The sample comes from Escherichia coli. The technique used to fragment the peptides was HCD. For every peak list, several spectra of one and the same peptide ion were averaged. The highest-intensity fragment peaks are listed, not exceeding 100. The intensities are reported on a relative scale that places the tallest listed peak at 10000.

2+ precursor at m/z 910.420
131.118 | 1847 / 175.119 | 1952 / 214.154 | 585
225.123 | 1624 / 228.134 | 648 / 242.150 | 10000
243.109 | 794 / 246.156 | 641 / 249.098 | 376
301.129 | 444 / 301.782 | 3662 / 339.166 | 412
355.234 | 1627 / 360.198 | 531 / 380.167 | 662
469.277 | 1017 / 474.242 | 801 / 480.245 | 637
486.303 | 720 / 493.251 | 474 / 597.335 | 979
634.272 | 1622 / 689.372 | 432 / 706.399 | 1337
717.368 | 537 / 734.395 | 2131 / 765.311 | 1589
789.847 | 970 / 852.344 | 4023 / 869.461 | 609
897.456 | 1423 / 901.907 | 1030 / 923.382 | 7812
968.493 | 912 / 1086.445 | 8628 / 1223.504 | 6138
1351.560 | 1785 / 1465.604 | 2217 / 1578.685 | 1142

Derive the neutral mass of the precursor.
Mass (neutral) 1818.825 Da, computed as (m/z − 1.00728) × 2.

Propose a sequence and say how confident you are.
LQINQHYASMC(cam)NNAR (confidence 99%)

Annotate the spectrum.
y1 175.119, a2 214.154, b2-NH3 225.123, int(IN) 228.134, b2 242.150, int(NQ) 243.109, y2 246.156, int(HY) 301.129, b3 355.234, y3 360.198, int(NQH) 380.167, b4 469.277, y4 474.242, int(INQH) 493.251, b5 597.335, y5 634.272, a6 706.399, b6-NH3 717.368, b6 734.395, y6 765.311, y13^2 789.847, y7 852.344, a7 869.461, b7 897.456, p-NH3^2 901.907, y8 923.382, b8 968.493, y9 1086.445, y10 1223.504, y11 1351.560, y12 1465.604, y13 1578.685

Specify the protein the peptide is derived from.
RNA polymerase sigma-54 factor (rpoN, P24255), residues 297 to 311.

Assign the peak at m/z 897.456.
Peak at m/z 897.456, assigned b7: the first 7 residues (LQINQHY), charge 1+.

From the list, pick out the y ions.
y1, y2, y3, y4, y5, y6, y7, y8, y9, y10, y11, y12 and y13.

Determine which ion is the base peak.
Ion: b2. m/z: 242.150. Corresponds to the first 2 residues (LQ), charge 1+.